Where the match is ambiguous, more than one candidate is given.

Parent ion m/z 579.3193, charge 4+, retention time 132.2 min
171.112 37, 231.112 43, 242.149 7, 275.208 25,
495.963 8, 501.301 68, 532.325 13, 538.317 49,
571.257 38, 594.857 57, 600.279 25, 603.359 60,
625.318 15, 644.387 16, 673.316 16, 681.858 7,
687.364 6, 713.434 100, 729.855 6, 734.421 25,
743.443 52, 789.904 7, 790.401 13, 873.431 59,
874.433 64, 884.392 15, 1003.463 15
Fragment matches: 713.434: y6 | 538.317: y9++ +YAK | 594.857: y10++ +L | 644.387: y11++ +V | 743.443: y13++ +PT | 495.963: y13+++ | 171.112: b2 +VA
Candidates:
  VALQGNMDPTVLYAKPEAIRK [probable, 90%]
Chemical formula: C103H172N28O30S
Theoretical neutral mass: 2313.2515 Da
Intensity explained: 38%
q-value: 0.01
Taxon: Pseudomonas putida
Observed mass: 2313.248 Da

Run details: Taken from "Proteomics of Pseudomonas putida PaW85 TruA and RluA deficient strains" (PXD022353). In terms of species, the sample is from Pseudomonas putida KT2440. Conditions of this sample: strain: PaW85 (KT2440 isogenic); material: whole cells; genotype: rluA deletion; medium: M9 glucose + casamino acids; time: mid-log phase. The proteins were cleaved with trypsin. Spectra from LTQ Orbitrap XL.